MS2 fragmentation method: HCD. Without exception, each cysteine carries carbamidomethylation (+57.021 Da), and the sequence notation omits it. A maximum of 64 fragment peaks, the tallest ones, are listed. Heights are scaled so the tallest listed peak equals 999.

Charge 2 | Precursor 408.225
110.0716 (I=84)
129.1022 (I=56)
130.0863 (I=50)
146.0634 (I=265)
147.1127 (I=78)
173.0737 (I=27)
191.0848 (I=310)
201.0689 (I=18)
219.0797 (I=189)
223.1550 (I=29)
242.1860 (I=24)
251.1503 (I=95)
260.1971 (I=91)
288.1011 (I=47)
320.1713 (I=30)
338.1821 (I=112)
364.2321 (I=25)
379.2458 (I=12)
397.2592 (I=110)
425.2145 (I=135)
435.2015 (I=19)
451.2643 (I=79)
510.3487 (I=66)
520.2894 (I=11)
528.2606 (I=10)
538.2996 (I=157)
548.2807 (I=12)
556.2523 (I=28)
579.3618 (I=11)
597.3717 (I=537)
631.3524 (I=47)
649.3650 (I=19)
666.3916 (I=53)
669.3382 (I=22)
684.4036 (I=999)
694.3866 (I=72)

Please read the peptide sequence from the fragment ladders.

The neutral mass calculated from the precursor m/z 408.225 and charge 2+ is 814.435 Da.

For the y series, read from the C-terminus and start from water plus a proton (19.018):
y1 147.1127: +128.0949 = K
y2 260.1971: +113.0844 = L/I
y3 397.2592: +137.0621 = H
y5 597.3717: +200.1125 = a gap (could be L/I + S, or T + V, in either order)
y6 684.4036: +87.0319 = S
Last y ion to whole peptide (MH+): 131.04 = M

The b ladder begins at 1.007 (a proton) and is read from the N-terminus:
b2 219.0797: +218.0724 = a gap (could be A + M(+15.99), or M + S, in either order)
b 556.2523: +337.1726 = a gap, left open
b 669.3382: +113.0859 = L/I
Remainder from the last b ion to MH+ minus water: 128.09 = K

These steps get as far as MS{200.1125}HLK, leaving the gaps open. I and L are not distinguished.

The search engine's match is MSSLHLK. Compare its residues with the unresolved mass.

SL weighs 200.116, for the gap of 200.1125.
Peptide mass: 814.437 Da (calculated).

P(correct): 99%
Fragment matches: 110.0716 (immonium H); 129.1022 (y1-H2O); 130.0863 (y1-NH3); 147.1127 (y1); 191.0848 (a2); 201.0689 (b2-H2O); 219.0797 (b2); 223.1550 (int(LH-CO)); 242.1860 (y2-H2O); 251.1503 (int(LH)); 260.1971 (y2); 288.1011 (b3-H2O); 320.1713 (int(SLH-H2O)); 338.1821 (int(SLH)); 364.2321 (int(LHL)); 379.2458 (y3-H2O); 397.2592 (y3); 425.2145 (int(SSLH)); 451.2643 (int(SLHL)); 528.2606 (a5); 556.2523 (b5); 579.3618 (y5-H2O); 597.3717 (y5); 666.3916 (y6-H2O); 669.3382 (b6); 684.4036 (y6)